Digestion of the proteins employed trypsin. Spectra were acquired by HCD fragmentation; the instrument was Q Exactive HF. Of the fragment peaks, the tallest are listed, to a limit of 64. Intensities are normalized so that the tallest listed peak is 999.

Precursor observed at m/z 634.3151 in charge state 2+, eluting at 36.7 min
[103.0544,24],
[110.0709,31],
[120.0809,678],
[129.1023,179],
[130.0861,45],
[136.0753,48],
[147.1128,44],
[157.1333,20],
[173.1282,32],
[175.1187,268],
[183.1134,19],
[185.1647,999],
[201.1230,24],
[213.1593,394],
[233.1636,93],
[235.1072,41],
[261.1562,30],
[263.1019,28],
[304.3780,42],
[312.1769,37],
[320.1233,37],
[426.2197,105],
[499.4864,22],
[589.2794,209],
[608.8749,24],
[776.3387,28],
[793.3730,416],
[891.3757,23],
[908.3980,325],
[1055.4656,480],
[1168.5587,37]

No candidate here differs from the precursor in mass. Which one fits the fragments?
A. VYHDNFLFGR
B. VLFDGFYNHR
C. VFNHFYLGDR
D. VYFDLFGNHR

Candidate B, VLFDGFYNHR. Per candidate, the matched b and y ions number 3 for A, 9 for B, 2 for C and 4 for D.

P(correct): 0.99
Fragment matches: 110.0709: H immonium | 120.0809: F immonium | 136.0753: Y immonium | 175.1187: y1 | 185.1647: a2 | 213.1593: b2 | 235.1072: int(FD-28) | 263.1019: int(FD) | 312.1769: y2 | 320.1233: int(FDG) | 426.2197: y3 | 589.2794: y4 | 776.3387: y6-17 | 793.3730: y6 | 891.3757: y7-17 | 908.3980: y7 | 1055.4656: y8 | 1168.5587: y9